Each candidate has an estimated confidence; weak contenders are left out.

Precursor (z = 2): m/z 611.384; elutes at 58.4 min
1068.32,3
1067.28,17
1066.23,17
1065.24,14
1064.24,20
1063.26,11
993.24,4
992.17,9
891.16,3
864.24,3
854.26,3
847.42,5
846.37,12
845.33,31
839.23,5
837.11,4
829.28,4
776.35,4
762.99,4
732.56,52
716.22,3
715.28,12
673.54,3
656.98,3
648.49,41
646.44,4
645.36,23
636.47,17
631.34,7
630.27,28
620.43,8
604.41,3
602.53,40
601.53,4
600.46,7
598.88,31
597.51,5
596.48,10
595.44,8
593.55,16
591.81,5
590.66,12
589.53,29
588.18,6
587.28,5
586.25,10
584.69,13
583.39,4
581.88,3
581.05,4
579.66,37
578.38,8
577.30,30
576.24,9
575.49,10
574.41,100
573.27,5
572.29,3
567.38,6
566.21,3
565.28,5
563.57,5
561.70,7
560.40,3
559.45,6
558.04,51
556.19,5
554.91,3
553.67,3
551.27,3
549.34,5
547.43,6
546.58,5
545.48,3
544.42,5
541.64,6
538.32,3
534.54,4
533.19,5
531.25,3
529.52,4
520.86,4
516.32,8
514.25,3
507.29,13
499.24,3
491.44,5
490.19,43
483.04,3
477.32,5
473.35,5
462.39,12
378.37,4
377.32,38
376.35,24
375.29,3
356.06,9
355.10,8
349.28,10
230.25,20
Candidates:
1. [TMT6plex]-FISAPTK[TMT6plex] | 99%
Elemental formula: C52[13C]8H98N10[15N]2O14 | Source protein: Procollagen galactosyltransferase 1 (COLGALT1, Q8NBJ5) | Species: Homo sapiens | Order not shown by the fragments: none
Ions assigned: 376.35 y1; 477.32 y2; 574.41 y3; 645.36 y4; 732.56 y5; 845.33 y6; 377.32 b1; 490.19 b2; 577.30 b3; 648.49 b4; 559.45 b3-H2O; 630.27 b4-H2O; 349.28 a1; 462.39 a2; 549.34 a3; 620.43 a4; 602.53 p-H2O++; 378.37 b1 isotope; 560.40 b3-H2O isotope; 575.49 y3 isotope; 578.38 b3 isotope; 631.34 b4-H2O isotope; 646.44 y4 isotope; 846.37 y6 isotope

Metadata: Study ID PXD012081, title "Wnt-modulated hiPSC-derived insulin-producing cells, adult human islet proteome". Material from Homo sapiens was analysed. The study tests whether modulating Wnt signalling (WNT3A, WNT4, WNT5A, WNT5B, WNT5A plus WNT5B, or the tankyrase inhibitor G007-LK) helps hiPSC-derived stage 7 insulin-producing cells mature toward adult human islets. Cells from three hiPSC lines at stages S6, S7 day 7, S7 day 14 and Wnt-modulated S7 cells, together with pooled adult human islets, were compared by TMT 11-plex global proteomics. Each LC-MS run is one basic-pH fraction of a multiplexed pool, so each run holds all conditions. Digestion protease: trypsin. Fragmentation by CID; spectra measured on Orbitrap Fusion. The fragment scans are low resolution (about ±0.5 m/z).